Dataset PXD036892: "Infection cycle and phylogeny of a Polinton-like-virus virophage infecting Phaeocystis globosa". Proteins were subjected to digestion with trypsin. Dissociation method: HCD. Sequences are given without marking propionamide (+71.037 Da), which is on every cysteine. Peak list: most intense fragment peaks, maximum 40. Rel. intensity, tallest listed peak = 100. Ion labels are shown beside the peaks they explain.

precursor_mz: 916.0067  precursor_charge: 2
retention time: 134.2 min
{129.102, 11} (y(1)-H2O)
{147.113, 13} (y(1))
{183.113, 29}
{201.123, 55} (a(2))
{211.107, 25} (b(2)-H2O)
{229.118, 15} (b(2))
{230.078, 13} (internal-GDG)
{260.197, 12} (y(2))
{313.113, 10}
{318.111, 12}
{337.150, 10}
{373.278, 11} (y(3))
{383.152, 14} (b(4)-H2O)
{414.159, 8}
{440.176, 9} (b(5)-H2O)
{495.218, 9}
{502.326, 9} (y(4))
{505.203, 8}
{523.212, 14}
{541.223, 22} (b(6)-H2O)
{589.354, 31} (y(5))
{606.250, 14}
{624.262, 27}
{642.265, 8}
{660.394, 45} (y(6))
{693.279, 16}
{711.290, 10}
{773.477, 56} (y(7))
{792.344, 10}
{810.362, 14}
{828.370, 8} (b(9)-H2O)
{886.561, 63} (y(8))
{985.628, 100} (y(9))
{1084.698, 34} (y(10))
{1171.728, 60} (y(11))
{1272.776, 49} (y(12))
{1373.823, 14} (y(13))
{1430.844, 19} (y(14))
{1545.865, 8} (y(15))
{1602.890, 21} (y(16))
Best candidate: EVGDGTTSVVILASELLK
Estimated confidence: very strong
Chemical formula: C80H139N19O29
Precursor neutral mass: 1829.999 Da